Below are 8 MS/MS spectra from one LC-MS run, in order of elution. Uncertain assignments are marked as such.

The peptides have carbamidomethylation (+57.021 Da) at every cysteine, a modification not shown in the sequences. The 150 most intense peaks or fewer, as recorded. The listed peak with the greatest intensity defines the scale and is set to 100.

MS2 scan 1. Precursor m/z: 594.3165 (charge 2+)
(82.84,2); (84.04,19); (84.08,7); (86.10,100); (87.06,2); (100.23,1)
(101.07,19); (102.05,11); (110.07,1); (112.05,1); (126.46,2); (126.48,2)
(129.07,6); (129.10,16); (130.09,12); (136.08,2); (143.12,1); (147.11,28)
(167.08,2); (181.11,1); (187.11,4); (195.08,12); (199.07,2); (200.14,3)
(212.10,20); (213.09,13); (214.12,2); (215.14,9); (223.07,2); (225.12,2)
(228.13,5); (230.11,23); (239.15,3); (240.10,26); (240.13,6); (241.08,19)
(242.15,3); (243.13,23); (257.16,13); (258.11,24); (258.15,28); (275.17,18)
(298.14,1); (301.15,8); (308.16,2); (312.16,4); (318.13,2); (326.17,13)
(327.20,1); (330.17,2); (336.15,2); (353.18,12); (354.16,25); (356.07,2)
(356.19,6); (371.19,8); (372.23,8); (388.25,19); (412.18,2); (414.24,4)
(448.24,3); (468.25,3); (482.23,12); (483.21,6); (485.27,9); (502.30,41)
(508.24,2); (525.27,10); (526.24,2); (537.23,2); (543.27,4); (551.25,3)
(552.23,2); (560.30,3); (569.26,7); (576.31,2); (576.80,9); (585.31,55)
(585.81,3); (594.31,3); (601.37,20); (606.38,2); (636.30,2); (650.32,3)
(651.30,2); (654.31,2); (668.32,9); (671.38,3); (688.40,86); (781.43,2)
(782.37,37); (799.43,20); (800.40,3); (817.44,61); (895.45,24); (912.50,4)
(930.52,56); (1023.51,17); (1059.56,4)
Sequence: QELESVNLQK
Confidence in the match: very strong, 99%
Alternative assignments: nothing close
PTMs: none
Precursor error: -0.8 ppm
Source protein: Nucleoprotein TPR/MLP1 domain-containing protein (SMACR_00642, A0A8S8ZY40)
What each peak is: {"147.11": "y1", "275.17": "y2", "388.25": "y3", "502.30": "y4", "601.37": "y5", "688.40": "y6", "817.44": "y7", "930.52": "y8", "1059.56": "y9", "258.11": "b2", "371.19": "b3", "129.10": "y1-H2O", "130.09": "y1-NH3", "257.16": "y2-H2O", "258.15": "y2-NH3", "485.27": "y4-NH3", "671.38": "y6-NH3", "799.43": "y7-H2O", "240.10": "b2-H2O", "241.08": "b2-NH3", "353.18": "b3-H2O", "354.16": "b3-NH3", "482.23": "b4-H2O", "483.21": "b4-NH3", "569.26": "b5-H2O", "668.32": "b6-H2O", "782.37": "b7-H2O", "895.45": "b8-H2O", "1023.51": "b9-H2O", "101.07": "a1", "230.11": "a2", "585.31": "p-H2O++", "187.11": "internal SV", "200.14": "internal NL-CO", "214.12": "internal VN", "215.14": "internal EL-CO", "225.12": "internal EL-H2O", "228.13": "internal NL", "242.15": "internal LQ", "243.13": "internal EL", "301.15": "internal SVN", "312.16": "internal LES-H2O", "327.20": "internal VNL", "330.17": "internal LES", "356.19": "internal NLQ", "414.24": "internal SVNL", "84.04": "E-H2O immonium", "84.08": "K-NH3 immonium", "86.10": "L/I immonium", "87.06": "N immonium", "102.05": "E immonium", "585.81": "p-H2O++ M+1"}

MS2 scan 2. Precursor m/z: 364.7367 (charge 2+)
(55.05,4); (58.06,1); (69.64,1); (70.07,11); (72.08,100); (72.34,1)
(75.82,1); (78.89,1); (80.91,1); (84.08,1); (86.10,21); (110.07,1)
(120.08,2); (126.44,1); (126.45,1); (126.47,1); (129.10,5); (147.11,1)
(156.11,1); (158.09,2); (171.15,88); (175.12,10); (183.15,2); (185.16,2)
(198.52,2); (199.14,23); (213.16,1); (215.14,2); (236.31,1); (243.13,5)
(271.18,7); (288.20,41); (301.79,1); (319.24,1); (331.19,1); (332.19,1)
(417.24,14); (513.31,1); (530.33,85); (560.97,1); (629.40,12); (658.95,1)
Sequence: VVVANKV
Confidence in the match: moderate, 65%
Alternative assignments: nothing close
What each peak is: {"530.33": "y5", "629.40": "y6", "199.14": "b2", "513.31": "y5-NH3", "171.15": "a2", "72.08": "V immonium", "84.08": "K-NH3 immonium"}

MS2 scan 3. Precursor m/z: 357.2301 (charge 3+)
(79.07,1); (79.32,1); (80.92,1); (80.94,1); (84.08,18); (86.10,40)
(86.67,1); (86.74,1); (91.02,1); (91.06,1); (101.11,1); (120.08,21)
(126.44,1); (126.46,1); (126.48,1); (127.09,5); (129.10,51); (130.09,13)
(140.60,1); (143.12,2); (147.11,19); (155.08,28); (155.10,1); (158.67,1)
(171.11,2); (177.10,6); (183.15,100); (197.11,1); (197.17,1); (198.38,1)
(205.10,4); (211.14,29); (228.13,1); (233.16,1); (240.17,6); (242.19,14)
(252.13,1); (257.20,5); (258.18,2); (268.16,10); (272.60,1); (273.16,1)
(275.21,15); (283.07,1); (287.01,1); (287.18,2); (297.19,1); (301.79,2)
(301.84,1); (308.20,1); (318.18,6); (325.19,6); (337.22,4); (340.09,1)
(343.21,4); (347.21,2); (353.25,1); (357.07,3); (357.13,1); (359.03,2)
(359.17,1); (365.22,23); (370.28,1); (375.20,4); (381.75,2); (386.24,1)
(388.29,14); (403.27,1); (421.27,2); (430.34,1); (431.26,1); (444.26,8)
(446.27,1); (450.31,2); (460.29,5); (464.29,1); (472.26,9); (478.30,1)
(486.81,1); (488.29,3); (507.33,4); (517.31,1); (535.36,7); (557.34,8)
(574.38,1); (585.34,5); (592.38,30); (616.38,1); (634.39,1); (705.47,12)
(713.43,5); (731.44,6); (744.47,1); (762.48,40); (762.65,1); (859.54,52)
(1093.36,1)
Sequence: PLPGLGFLKK
Confidence in the match: very strong, 99%
Alternative assignments: nothing close
PTMs: none
Precursor error: -1.0 ppm
Source protein: cAMP-dependent protein kinase (SMACR_07080, A0A8S8ZHK5)
What each peak is: {"147.11": "y1", "275.21": "y2", "388.29": "y3", "535.36": "y4", "592.38": "y5", "705.47": "y6", "762.48": "y7", "381.75": "y7++", "859.54": "y8", "287.18": "y8+++", "486.81": "y9++", "211.14": "b2", "308.20": "b3", "365.22": "b4", "478.30": "b5", "129.10": "y1-H2O", "130.09": "y1-NH3", "257.20": "y2-H2O", "258.18": "y2-NH3", "370.28": "y3-H2O", "347.21": "b4-H2O", "460.29": "b5-H2O", "517.31": "b6-H2O", "183.15": "a2", "337.22": "a4", "450.31": "a5", "127.09": "internal PG-CO", "143.12": "internal GL-CO", "155.08": "internal PG", "171.11": "internal GL", "177.10": "internal GF-CO", "205.10": "internal GF", "228.13": "internal GLG", "242.19": "internal LK", "268.16": "internal LPG", "318.18": "internal LGF", "325.19": "internal PGLG", "375.20": "internal GLGF", "431.26": "internal LGFL", "472.26": "internal PGLGF", "585.34": "internal PGLGFL", "84.08": "K-NH3 immonium", "86.10": "L/I immonium", "101.11": "K immonium", "120.08": "F immonium"}

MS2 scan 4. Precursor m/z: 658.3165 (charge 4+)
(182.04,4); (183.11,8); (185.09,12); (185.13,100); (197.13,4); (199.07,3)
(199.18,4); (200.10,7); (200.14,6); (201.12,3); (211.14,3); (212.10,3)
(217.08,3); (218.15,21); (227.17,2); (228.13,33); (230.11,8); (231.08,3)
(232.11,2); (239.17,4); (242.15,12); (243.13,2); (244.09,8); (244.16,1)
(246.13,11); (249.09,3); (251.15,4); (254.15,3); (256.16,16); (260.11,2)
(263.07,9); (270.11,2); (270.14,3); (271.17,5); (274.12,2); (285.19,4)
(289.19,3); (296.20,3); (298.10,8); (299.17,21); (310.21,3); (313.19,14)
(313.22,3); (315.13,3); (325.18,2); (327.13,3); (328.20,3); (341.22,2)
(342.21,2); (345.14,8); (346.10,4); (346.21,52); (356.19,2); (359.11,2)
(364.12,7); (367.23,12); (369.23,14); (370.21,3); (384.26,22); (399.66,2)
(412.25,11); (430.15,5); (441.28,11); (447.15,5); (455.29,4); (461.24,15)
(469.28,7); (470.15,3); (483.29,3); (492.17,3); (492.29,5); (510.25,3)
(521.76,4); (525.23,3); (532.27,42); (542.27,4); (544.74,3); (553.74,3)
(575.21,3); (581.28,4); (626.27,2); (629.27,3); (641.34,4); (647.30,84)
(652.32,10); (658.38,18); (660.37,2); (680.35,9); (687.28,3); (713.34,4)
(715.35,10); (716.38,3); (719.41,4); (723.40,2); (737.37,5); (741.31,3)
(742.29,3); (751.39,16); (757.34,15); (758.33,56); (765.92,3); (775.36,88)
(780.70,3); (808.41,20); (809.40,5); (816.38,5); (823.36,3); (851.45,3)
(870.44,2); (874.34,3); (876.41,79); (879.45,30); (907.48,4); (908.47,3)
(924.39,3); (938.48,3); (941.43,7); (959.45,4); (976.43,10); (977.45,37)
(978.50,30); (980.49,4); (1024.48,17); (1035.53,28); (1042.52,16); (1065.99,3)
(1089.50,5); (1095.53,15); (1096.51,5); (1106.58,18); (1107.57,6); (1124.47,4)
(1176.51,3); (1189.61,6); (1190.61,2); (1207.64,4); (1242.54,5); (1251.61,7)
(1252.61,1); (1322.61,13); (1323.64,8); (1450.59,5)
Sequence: ALAGVAGIIHCVGATDM(ox)TTQDADGAAK
Confidence in the match: very strong, 99%
Alternative assignments: nothing close
PTMs: oxidation on M17
Precursor error: -4.1 ppm
Source protein: NAD-dependent epimerase/dehydratase domain-containing protein (SMACR_06898, A0A8S8ZZ93)
What each peak is: {"218.15": "y2", "289.19": "y3", "346.21": "y4", "461.24": "y5", "532.27": "y6", "647.30": "y7", "775.36": "y8", "876.41": "y9", "977.45": "y10", "185.13": "b2", "256.16": "b3", "313.19": "b4", "412.25": "b5", "483.29": "b6", "200.14": "y2-H2O", "201.12": "y2-NH3", "271.17": "y3-H2O", "328.20": "y4-H2O", "757.34": "y8-H2O", "758.33": "y8-NH3", "553.74": "y11-H2O++", "285.19": "a4", "384.26": "a5", "455.29": "a6", "199.07": "internal TD-H2O", "199.18": "internal II-CO", "200.10": "internal GAA", "212.10": "internal TQ-H2O", "217.08": "internal TD", "227.17": "internal II", "228.13": "internal AGV", "230.11": "internal TQ", "231.08": "internal M(ox)T-H2O", "232.11": "internal CV-CO", "242.15": "internal LAG", "244.09": "internal QD", "249.09": "internal M(ox)T", "251.15": "internal IH", "260.11": "internal CV", "263.07": "internal DM(ox)", "298.10": "internal HC", "299.17": "internal AGVA", "315.13": "internal QDA", "327.13": "internal TQD-H2O", "341.22": "internal LAGV", "345.14": "internal TQD", "346.10": "internal TDM(ox)-H2O", "364.12": "internal TDM(ox)", "510.25": "internal IHCV"}

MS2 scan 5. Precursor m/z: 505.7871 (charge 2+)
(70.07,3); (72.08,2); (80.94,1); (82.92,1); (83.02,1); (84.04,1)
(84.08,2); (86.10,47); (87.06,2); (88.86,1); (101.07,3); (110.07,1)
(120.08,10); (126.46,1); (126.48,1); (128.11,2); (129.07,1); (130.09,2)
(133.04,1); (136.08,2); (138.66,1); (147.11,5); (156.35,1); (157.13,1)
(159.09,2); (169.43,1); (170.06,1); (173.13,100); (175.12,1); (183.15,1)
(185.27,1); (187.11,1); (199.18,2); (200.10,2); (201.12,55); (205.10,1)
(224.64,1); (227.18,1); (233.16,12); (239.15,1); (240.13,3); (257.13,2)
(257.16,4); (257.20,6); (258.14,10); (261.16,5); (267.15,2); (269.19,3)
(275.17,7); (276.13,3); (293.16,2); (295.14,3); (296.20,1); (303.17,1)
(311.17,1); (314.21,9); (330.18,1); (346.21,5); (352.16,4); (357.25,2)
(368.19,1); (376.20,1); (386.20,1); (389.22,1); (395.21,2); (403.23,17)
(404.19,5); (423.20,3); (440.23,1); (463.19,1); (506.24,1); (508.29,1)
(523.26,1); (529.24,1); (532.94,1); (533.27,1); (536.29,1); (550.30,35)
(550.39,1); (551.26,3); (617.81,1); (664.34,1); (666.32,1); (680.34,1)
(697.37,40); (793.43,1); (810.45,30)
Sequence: SLIFDIFR
Confidence in the match: strong, 85%
Alternative assignments: nothing close
PTMs: none
Precursor error: -0.0 ppm
Source protein: Nephrocystin 3-like N-terminal domain-containing protein (SMACR_06362, A0A8S8ZMR4)
What each peak is: {"175.12": "y1", "550.30": "y4", "697.37": "y5", "810.45": "y6", "201.12": "b2", "314.21": "b3", "533.27": "y4-NH3", "680.34": "y5-NH3", "793.43": "y6-NH3", "296.20": "b3-H2O", "173.13": "a2", "199.18": "internal LI-CO", "227.18": "internal LI", "233.16": "internal IF-CO", "261.16": "internal IF", "86.10": "L/I immonium", "120.08": "F immonium"}

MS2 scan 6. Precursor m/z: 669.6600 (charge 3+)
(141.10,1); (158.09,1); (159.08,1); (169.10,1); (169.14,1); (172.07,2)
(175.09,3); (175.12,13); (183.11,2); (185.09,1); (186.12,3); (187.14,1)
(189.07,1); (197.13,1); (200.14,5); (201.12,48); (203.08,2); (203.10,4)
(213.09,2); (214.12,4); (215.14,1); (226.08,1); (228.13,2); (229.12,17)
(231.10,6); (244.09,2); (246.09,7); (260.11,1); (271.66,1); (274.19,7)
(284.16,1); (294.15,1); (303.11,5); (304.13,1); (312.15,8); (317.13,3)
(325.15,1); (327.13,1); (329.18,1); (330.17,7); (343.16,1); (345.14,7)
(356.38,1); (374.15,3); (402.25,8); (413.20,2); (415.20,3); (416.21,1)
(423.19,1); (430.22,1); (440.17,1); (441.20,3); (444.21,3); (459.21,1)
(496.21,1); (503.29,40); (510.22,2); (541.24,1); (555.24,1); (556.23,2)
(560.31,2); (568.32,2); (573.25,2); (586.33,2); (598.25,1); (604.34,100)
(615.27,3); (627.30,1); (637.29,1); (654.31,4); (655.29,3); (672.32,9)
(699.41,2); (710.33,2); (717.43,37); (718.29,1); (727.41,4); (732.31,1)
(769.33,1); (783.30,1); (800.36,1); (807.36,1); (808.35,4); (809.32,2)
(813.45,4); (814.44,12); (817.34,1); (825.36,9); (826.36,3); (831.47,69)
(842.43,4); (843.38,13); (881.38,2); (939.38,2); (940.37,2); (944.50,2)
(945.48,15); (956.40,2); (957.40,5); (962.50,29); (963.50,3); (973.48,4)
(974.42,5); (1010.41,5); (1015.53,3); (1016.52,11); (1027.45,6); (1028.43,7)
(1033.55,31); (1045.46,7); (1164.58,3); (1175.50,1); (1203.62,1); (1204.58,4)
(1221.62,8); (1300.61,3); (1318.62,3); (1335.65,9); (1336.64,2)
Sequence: DLTENVNGMAMNLTTQVR
Confidence in the match: very strong, 99%
Alternative assignments: nothing close
PTMs: none
Precursor error: +1.0 ppm
What each peak is: {"175.12": "y1", "274.19": "y2", "402.25": "y3", "503.29": "y4", "604.34": "y5", "717.43": "y6", "831.47": "y7", "962.50": "y8", "1033.55": "y9", "1164.58": "y10", "1221.62": "y11", "1335.65": "y12", "229.12": "b2", "330.17": "b3", "459.21": "b4", "573.25": "b5", "672.32": "b6", "843.38": "b8", "974.42": "b9", "1045.46": "b10", "158.09": "y1-NH3", "586.33": "y5-H2O", "699.41": "y6-H2O", "813.45": "y7-H2O", "814.44": "y7-NH3", "944.50": "y8-H2O", "945.48": "y8-NH3", "1015.53": "y9-H2O", "1016.52": "y9-NH3", "1204.58": "y11-NH3", "1318.62": "y12-NH3", "312.15": "b3-H2O", "441.20": "b4-H2O", "555.24": "b5-H2O", "556.23": "b5-NH3", "654.31": "b6-H2O", "655.29": "b6-NH3", "957.40": "b9-NH3", "1027.45": "b10-H2O", "1028.43": "b10-NH3", "201.12": "a2", "172.07": "internal NG", "175.09": "internal MA-CO", "185.09": "internal TT-H2O", "186.12": "internal NV-CO", "187.14": "internal LT-CO", "189.07": "internal GM", "197.13": "internal LT-H2O", "200.14": "internal NL-CO", "203.08": "internal MA", "203.10": "internal TT", "213.09": "internal TE-H2O", "214.12": "internal NV", "215.14": "internal LT", "226.08": "internal EN-H2O", "228.13": "internal NL", "231.10": "internal TE", "244.09": "internal EN", "246.09": "internal MN", "260.11": "internal GMA", "303.11": "internal NGM", "317.13": "internal AMN", "329.18": "internal NLT", "343.16": "internal ENV", "345.14": "internal TEN", "374.15": "internal NGMA", "444.21": "internal TENV", "1336.64": "y12 M+1"}

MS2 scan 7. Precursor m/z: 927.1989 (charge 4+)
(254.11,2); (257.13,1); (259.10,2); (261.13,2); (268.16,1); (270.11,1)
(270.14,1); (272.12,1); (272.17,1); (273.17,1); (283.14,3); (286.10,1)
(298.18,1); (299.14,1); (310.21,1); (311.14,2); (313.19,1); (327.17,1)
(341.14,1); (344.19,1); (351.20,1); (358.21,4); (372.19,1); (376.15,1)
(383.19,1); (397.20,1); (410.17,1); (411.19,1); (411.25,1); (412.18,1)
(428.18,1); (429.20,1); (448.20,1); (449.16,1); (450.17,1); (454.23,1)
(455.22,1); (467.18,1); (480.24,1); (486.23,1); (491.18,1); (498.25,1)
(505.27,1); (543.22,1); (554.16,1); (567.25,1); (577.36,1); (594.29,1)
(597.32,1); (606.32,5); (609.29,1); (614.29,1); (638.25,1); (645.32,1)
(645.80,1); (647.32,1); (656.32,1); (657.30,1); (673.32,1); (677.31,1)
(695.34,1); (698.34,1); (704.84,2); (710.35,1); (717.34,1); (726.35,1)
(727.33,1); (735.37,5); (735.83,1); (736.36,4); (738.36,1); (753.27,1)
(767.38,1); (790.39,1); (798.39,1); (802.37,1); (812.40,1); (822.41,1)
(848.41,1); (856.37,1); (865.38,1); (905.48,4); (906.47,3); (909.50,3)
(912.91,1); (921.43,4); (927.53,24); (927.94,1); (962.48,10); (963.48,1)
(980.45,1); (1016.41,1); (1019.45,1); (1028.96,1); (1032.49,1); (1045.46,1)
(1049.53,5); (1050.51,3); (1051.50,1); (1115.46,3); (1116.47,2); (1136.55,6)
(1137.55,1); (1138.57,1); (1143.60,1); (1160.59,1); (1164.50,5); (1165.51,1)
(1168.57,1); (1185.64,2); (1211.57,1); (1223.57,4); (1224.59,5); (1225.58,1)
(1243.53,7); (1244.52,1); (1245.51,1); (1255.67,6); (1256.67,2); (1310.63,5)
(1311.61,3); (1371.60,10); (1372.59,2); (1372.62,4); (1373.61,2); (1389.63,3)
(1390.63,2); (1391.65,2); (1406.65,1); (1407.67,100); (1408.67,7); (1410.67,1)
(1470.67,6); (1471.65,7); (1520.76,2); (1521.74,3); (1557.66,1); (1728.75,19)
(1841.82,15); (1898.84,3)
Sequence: M(ox)LDDFDKYAQQVSGNIGSSLIPSSSSGGIETFNPK
Confidence in the match: very strong, 99%
Alternative assignments: nothing close
PTMs: oxidation on M1
Precursor error: +4.0 ppm
Source protein: SHSP domain-containing protein (SMACR_09240, A0A8S8ZPG0)
What each peak is: {"358.21": "y3", "505.27": "y4", "606.32": "y5", "735.37": "y6", "905.48": "y8", "962.48": "y9", "1049.53": "y10", "1136.55": "y11", "1223.57": "y12", "1310.63": "y13", "1407.67": "y14", "1520.76": "y15", "261.13": "b2", "376.15": "b3", "491.18": "b4", "638.25": "b5", "753.27": "b6", "1115.46": "b9", "1243.53": "b10", "1371.60": "b11", "1470.67": "b12", "735.83": "b12++", "1557.66": "b13", "1728.75": "b15", "1841.82": "b16", "921.43": "b16++", "1898.84": "b17", "717.34": "y6-H2O", "1032.49": "y10-NH3", "695.34": "y14-H2O++", "1406.65": "b12-CH4SO", "727.33": "b12-NH3++", "856.37": "b15-NH3++", "912.91": "b16-NH3++", "254.11": "internal PSS-H2O", "257.13": "internal QQ", "259.10": "internal SGN", "272.12": "internal PSS", "298.18": "internal IPS", "963.48": "y9 M+1", "1116.47": "b9 M+1", "1137.55": "y11 M+1", "1244.52": "b10 M+1", "1408.67": "y14 M+1"}

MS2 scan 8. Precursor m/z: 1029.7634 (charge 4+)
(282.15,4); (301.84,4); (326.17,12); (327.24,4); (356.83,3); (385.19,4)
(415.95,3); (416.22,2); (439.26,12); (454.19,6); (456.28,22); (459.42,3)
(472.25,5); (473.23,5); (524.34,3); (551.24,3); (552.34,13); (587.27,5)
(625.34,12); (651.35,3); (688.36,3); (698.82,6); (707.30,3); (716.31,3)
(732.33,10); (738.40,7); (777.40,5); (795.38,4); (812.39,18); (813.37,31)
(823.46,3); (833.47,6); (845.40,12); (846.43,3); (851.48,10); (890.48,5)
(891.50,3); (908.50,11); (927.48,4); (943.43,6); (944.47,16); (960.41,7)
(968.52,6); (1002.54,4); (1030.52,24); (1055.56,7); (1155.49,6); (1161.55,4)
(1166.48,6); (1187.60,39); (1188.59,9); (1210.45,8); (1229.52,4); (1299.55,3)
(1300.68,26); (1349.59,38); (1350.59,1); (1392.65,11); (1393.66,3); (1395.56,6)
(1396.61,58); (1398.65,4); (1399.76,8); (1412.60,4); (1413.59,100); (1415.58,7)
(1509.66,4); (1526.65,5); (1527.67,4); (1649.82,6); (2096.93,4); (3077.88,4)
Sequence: KVVEPGTAGYNAIVSYFGP(ox)TTPDLLLPSGPDMPENGPNGK
Confidence in the match: weak, 40%
Alternative assignments: KVVEPGTAGYNAIVSYFGPTTP(ox)DLLLPSGPDMPENGPNGK - weak, 40%; KVVEPGTAGYNAIVSYFGPTTPDLLLPSGPDM(ox)PENGPNGK - very weak, 10%
The doubt is over which residue is modified.
Source protein: Dephospho-CoA kinase (SMACR_06457, A0A8S8ZNR2)
What each peak is, taking the likeliest candidate: {"472.25": "y5", "812.39": "y8", "943.43": "y9", "1155.49": "y11", "1299.55": "y13", "1396.61": "y14", "698.82": "y14++", "327.24": "b3", "456.28": "b4", "1002.54": "b10", "1187.60": "b12", "1300.68": "b13", "1399.76": "b14", "1649.82": "b16", "927.48": "b18++", "439.26": "b4-NH3", "326.17": "internal VEP", "454.19": "internal PSGPD", "552.34": "internal PDLLL"}

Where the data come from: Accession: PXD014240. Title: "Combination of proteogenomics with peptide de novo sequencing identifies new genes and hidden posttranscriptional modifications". The sample material stems from Sordaria macrospora. Proteogenomics study refining the genome annotation of the model fungus Sordaria macrospora by combining database searches, six-frame translation and de novo peptide sequencing. Wild-type mycelium was grown in different media (BMM, CM, SWG) and for different times (2 to 7 days) to cover developmental and physiological states, including detection of A-to-I RNA editing events. Sample conditions: strain: R19027 (wild type); genotype: wild type; genome: PRJNA391581; material: mycelium; time: 7 days; medium: BMM liquid medium; method: trypsin digestion, pH 8. Enzyme used for proteolysis: trypsin.